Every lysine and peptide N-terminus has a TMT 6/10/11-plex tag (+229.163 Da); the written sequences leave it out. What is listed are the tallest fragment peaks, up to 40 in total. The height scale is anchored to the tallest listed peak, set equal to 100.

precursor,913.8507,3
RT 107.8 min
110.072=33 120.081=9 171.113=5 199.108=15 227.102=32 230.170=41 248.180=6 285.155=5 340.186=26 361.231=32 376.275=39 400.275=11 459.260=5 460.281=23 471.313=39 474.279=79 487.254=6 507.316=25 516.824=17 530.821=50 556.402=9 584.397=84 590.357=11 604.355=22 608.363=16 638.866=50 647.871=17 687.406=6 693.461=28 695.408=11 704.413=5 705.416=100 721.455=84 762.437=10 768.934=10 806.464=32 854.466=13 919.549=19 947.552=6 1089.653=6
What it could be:
  GIALHPELFSIENGLLTPTMK: 99%
Mods: only the fixed ones
Error: -5.2 ppm
Matched intensity: 98%
Observed mass: 2738.530 Da
Interpreted peaks: y4 (705.416) | b4 (584.397) | b5 (721.455) | b7++ (474.279) | b8++ (530.821) | b10-H2O++ (638.866) | intact tag (230.170) | y1 (376.275) | b3 (471.313) | imm H (110.072) | y5 (806.464) | internal PE (227.102) | b5++ (361.231) | a5 (693.461) | internal PEL (340.186) | y2 (507.316) | y6++ (460.281) | b9++ (604.355) | y6 (919.549) | y7++ (516.824) | b10++ (647.871) | y3 (608.363) | internal TP (199.108) | b14++ (854.466) | y3-H2O (590.357) | b11-H2O++ (695.408) | b2 (400.275) | b12++ (768.934) | a4 (556.402) | imm F (120.081) | internal PELF (487.254) | y4-H2O (687.406) | b7 (947.552) | y8 (1089.653) | b11++ (704.413) | internal GL (171.113) | internal NGL (285.155)

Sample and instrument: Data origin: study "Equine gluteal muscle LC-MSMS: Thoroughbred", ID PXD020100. Organism(s): Equus caballus. The study asks which muscle proteins and pathways underlie susceptibility to recurrent exertional rhabdomyolysis in Thoroughbred racehorses. Gluteus medius biopsies from race-trained mares taken after exercise were compared between healthy controls and RER-susceptible horses (between episodes) by TMT-labelled quantitative proteomics; dantrolene-treated susceptible horses were studied by RNA-seq. The single deposited run is a merged TMT11 multiplex containing all samples. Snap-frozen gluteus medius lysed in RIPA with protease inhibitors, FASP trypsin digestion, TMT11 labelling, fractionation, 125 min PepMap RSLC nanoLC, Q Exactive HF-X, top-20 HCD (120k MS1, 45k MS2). The sample: strain: Thoroughbred; material: gluteus medius muscle; mixed groups: 5 RER-susceptible and 5 control horses in one TMT11 multiplex. The protease here was trypsin.